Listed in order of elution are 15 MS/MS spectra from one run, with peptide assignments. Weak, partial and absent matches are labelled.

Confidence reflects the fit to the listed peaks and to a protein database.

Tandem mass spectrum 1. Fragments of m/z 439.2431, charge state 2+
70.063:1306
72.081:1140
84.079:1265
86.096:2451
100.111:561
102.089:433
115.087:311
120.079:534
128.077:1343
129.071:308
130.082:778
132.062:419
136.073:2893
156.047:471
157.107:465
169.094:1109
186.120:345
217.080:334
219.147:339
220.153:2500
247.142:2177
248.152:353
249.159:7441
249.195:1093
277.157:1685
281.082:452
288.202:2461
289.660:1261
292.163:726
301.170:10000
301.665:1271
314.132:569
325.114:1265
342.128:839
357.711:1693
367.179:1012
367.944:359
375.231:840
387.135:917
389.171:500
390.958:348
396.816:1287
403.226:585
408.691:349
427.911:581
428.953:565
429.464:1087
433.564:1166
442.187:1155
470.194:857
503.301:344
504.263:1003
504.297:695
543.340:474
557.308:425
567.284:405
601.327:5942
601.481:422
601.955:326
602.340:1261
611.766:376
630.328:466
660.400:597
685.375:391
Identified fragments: none
Peptide call: unidentified
Precursor neutral mass: 876.472 Da

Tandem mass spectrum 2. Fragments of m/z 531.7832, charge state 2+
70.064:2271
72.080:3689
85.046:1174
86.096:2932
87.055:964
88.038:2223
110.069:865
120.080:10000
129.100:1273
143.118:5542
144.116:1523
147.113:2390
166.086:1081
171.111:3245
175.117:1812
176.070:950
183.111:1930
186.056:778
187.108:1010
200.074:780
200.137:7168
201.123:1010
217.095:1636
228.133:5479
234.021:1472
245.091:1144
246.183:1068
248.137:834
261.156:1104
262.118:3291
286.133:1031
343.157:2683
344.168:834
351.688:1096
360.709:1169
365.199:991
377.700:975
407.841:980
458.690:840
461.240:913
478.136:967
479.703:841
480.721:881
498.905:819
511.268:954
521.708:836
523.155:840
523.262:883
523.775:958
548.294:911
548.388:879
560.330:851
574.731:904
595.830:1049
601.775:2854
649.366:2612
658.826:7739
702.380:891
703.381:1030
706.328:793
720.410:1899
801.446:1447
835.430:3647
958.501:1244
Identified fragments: imm(P) at 70.064; imm(L/I) at 86.096; a(1) at 87.055; imm(D) at 88.038; y(1) at 175.117; a(2) at 200.137; b(2) at 228.133; b(3) at 343.157; y(6)^2 at 360.709; prec-NH3^2 at 523.262; y(5) at 649.366; y(6)-H2O at 702.380; y(6)-NH3 at 703.381; y(6) at 720.410; y(7) at 835.430
Peptide call: NLDAPYTIR
P(correct): 50%
Alternative assignments: none of these [50%]
Precursor neutral mass: 1061.552 Da

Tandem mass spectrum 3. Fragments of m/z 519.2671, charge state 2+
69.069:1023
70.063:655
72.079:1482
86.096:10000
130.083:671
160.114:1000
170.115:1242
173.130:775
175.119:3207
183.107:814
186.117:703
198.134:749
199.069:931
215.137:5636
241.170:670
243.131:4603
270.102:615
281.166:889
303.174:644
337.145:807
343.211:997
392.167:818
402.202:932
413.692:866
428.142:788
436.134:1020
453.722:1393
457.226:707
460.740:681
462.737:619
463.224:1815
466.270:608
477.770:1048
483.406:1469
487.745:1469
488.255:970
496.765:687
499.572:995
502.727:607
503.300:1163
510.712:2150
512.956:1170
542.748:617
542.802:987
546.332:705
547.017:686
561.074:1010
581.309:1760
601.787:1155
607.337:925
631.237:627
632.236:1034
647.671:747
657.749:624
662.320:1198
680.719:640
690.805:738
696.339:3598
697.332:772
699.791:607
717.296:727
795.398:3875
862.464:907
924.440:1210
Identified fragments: imm(L/I) at 86.096; y(1) at 175.119; a(2) at 215.137; b(2) at 243.131; y(2) at 303.174; y(7)-H2O^2 at 453.722; y(6) at 795.398; y(7) at 924.440
Peptide call: LEYDTIQR
P(correct): 45%
Alternative assignments: none of these [55%]
Precursor neutral mass: 1036.520 Da

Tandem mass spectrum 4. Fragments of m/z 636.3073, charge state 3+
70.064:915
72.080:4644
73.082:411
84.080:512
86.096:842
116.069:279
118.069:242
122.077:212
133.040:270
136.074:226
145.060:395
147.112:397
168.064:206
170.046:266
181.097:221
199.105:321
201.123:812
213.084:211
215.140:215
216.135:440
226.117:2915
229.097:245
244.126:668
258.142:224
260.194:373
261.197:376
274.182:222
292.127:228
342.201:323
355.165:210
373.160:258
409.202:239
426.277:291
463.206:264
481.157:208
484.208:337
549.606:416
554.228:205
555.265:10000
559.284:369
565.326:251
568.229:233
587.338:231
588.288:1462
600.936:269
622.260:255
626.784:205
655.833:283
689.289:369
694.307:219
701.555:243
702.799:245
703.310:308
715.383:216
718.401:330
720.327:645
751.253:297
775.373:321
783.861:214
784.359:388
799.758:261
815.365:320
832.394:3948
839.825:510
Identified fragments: imm(P) at 70.064; imm(V) at 72.080; imm(V) isotope at 73.082; imm(K-NH3) at 84.080; imm(L/I) at 86.096; imm(Y) at 136.074; b(2) at 145.060; y(1) at 147.112; a(3) at 216.135; b(3)-H2O at 226.117; b(3) at 244.126; y(2) at 260.194; y(13)^3 at 555.265; y(12)^2 at 783.861; y(12)^2 isotope at 784.359; b(14)-H2O^2 at 815.365; y(13)^2 at 832.394
Peptide call: GSVPQEEYEEVRDELK
P(correct): 40%
Alternative assignments: none of these [60%]
Precursor neutral mass: 1905.900 Da

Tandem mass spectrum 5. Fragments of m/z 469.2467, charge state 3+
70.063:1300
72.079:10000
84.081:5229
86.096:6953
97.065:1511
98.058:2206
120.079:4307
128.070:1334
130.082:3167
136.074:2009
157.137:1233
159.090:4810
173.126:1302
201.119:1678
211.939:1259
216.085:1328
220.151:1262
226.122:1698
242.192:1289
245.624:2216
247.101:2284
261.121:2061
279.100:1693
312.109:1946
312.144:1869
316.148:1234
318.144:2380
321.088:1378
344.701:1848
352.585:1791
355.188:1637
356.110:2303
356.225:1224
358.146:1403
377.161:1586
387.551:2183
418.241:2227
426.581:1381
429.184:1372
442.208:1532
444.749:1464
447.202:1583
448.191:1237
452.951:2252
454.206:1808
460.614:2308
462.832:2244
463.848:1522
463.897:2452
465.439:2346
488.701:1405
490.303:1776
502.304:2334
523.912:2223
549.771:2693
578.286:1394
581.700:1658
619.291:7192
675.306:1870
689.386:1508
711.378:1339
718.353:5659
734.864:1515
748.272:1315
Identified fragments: none
Peptide call: unidentified
Precursor neutral mass: 1404.718 Da

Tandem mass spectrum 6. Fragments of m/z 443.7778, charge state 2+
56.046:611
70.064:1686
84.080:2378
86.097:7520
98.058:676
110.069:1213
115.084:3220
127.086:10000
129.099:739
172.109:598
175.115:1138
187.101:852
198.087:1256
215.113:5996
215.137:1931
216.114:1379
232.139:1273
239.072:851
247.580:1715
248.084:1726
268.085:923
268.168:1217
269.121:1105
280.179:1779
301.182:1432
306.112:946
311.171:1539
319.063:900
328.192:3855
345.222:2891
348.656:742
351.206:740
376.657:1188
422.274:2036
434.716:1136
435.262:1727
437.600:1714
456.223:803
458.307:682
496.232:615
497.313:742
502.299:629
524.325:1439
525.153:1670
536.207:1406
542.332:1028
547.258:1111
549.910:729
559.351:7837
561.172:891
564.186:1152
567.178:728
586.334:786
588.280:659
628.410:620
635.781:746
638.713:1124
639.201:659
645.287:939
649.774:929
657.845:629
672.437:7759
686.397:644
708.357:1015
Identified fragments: imm(L/I) at 86.097; y(1) at 175.115; y(2)-NH3 at 215.113; y(2) at 232.139; y(5)^2 at 280.179; y(3)-NH3 at 328.192; y(3) at 345.222; prec-NH3^2 at 435.262; y(5)-NH3 at 542.332; y(5) at 559.351; y(6) at 672.437
Peptide call: DVLLTLGR
P(correct): 30%
Alternative assignments: none of these [70%]
Precursor neutral mass: 885.541 Da

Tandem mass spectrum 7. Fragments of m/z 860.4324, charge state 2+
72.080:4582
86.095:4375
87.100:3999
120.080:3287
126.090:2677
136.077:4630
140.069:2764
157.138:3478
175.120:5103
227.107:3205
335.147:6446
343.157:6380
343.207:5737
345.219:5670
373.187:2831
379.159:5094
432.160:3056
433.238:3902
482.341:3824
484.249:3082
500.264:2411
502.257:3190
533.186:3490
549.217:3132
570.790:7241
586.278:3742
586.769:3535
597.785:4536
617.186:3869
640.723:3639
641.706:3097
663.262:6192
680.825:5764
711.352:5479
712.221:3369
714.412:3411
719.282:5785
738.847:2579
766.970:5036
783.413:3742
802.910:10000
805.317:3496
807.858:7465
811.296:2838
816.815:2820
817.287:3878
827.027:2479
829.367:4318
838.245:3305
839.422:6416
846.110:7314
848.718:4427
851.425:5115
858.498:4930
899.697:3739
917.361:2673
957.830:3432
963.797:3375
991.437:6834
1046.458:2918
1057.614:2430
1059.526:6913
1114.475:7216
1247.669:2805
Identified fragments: none
Peptide call: no confident match
Precursor neutral mass: 1718.850 Da

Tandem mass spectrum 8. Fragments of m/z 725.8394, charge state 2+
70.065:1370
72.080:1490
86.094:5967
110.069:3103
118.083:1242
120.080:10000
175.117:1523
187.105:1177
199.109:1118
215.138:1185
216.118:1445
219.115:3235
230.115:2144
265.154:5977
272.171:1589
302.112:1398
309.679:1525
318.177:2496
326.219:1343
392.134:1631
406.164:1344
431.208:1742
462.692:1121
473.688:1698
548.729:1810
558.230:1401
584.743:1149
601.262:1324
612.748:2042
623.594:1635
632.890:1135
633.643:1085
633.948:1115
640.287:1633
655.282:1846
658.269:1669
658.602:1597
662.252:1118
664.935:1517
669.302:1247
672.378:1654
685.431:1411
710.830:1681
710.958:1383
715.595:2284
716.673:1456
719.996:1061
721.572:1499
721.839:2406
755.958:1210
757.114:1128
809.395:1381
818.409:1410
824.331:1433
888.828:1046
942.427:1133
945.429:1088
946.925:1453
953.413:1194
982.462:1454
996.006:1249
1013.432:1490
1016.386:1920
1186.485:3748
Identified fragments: none
Peptide call: no peptide assigned
Precursor neutral mass: 1449.664 Da

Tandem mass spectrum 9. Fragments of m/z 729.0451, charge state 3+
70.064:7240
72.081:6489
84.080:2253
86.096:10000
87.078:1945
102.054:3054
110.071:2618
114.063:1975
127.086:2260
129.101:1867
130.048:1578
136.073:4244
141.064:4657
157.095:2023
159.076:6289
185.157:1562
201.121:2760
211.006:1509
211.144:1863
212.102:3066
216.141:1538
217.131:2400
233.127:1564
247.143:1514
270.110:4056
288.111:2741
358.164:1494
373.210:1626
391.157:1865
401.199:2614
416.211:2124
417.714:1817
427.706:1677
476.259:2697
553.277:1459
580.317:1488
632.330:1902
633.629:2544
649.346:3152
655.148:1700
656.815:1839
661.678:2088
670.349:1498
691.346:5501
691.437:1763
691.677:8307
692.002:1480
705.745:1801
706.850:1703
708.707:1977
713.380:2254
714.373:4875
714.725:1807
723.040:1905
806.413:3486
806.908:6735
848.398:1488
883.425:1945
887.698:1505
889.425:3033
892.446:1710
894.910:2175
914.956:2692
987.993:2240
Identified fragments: imm(P) at 70.064; imm(V) at 72.081; imm(L/I) at 86.096; imm(E) at 102.054; b(2) at 211.144; y(6) at 632.330; y(12)^2 at 649.346; y(18)^3 at 691.346; y(18)^3 isotope at 691.677; y(13)^2 at 713.380; prec-H2O^3 at 723.040; y(14)^2 at 806.413; y(14)^2 isotope at 806.908; y(17)^2 at 987.993
Peptide call: LPFTDWQPRPDVTEGASLR
P(correct): 45%
Alternative assignments: none of these [55%]
Precursor neutral mass: 2184.113 Da

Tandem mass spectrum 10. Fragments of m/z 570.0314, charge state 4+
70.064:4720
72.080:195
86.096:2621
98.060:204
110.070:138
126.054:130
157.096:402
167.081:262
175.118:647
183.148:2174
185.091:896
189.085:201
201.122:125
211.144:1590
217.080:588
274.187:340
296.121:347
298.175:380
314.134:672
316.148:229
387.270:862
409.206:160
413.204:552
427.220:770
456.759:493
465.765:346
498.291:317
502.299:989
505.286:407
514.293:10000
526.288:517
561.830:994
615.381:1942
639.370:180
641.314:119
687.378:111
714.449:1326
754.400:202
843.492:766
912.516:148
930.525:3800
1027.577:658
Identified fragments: none
Peptide call: unknown
Precursor neutral mass: 2276.096 Da
Seems to contain ions of: LPSEVLDLVR, 2+, precursor 570.83. Ions: y(1) at 175.118; b(2) at 211.144; y(2) at 274.187; b(3) at 298.175; y(3) at 387.270; b(4) at 427.220; y(4) at 502.299; b(5) at 526.288; y(5) at 615.381; b(6) at 639.370; y(6) at 714.449; b(7) at 754.400; y(7) at 843.492; y(8) at 930.525; y(9) at 1027.577

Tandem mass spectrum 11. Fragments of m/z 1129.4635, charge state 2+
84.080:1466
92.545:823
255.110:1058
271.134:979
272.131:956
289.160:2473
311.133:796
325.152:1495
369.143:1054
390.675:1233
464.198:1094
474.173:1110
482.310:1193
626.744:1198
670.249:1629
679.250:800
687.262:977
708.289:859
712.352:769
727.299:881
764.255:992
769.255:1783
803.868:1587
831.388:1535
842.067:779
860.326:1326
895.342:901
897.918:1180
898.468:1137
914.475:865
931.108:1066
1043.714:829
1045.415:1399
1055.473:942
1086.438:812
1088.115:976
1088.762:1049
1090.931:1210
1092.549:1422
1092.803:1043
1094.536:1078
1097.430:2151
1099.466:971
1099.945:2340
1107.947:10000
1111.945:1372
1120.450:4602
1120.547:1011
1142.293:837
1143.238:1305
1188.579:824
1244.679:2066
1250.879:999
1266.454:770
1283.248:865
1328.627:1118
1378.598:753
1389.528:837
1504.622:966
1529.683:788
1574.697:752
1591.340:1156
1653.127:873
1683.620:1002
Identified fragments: none
Peptide call: unknown
Precursor neutral mass: 2256.912 Da

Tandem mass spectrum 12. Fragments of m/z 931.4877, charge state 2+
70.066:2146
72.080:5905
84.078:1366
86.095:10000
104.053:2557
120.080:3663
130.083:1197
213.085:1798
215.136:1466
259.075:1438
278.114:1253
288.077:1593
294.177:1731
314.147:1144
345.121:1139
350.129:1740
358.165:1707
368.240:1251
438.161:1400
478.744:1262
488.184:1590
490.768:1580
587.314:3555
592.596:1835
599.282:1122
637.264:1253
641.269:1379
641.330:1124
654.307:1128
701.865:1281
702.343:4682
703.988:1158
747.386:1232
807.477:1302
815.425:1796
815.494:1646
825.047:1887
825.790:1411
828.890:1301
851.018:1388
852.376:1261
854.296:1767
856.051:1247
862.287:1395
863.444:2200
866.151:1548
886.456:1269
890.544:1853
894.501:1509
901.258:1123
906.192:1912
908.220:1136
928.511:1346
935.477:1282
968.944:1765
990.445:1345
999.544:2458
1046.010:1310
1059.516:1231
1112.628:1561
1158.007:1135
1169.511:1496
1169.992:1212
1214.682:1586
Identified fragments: imm(P) at 70.066; imm(L/I) at 86.095; y(5) at 587.314; y(6) at 702.343; y(7) at 815.425; b(8) at 863.444; y(8) at 928.511; y(9) at 999.544; y(10) at 1112.628
Peptide call: IDGLSYTLALIDPDSIR
P(correct): 90%
Alternative assignments: nothing close
Mass error: -12.0 ppm; Matched intensity: 26%; Bond coverage: 6 of 16; Protein match: DNA polymerase sliding clamp (dnaN, I3R107); Residues: 101-117; Taxon: Haloferax mediterranei; Precursor neutral mass: 1860.961 Da

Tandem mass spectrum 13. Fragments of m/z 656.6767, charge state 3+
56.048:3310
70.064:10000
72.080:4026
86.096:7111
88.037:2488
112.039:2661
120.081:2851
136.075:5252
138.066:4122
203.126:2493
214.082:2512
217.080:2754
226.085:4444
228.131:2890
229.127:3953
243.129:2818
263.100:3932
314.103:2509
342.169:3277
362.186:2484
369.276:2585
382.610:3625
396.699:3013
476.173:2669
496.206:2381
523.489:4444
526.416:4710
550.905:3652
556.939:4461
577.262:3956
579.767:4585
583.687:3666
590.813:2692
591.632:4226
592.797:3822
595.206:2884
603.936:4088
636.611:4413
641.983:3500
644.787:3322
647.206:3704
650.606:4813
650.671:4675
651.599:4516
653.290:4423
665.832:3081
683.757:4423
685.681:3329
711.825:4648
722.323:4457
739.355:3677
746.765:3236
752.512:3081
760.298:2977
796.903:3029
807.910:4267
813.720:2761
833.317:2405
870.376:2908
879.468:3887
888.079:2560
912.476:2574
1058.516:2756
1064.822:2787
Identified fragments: none
Peptide call: not identified
Precursor neutral mass: 1967.008 Da

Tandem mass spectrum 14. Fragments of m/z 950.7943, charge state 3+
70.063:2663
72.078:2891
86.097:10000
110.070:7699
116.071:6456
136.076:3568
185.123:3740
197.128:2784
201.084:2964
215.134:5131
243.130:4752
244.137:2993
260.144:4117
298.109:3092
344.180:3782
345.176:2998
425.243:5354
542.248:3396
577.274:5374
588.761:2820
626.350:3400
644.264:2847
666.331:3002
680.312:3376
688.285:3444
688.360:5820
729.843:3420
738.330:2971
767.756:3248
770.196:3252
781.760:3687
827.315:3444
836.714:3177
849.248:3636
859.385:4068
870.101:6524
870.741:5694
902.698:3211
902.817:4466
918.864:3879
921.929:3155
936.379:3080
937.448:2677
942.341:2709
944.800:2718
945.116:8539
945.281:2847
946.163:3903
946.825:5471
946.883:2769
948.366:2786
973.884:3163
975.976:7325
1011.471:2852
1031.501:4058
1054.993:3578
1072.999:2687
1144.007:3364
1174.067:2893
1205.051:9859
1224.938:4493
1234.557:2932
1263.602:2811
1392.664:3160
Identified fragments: none
Peptide call: unknown
Precursor neutral mass: 2849.361 Da

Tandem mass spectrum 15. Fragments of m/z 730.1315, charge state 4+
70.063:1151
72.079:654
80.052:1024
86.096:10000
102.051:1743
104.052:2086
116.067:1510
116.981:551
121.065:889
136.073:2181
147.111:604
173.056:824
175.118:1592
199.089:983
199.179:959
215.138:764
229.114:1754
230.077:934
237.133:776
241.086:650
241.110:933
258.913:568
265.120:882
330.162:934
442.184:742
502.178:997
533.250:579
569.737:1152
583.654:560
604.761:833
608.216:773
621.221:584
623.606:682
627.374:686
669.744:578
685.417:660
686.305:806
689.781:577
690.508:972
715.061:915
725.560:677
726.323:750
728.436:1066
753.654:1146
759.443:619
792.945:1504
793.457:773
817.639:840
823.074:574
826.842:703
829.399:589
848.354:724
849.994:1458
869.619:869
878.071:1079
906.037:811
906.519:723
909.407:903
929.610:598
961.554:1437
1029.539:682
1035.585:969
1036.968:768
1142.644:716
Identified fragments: none
Peptide call: no reliable match
Precursor neutral mass: 2916.497 Da

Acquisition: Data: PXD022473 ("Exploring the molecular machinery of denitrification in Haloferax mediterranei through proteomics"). Species: Haloferax mediterranei ATCC 33500. The sample: strain: R-4 (ATCC 33500); material: membrane fraction (detergent micelles); genotype: wild type; treatment: anaerobic with 50 mM nitrate (denitrifying); time: 6 days anaerobic incubation; medium: 20% salt water with 0.5% yeast extract; extract: Triton X-100 solubilised membrane proteins; method: reversed-phase peptide LC, positive ESI QTOF, Auto MS/MS. Protease used: trypsin. Ion dissociation was performed by CID.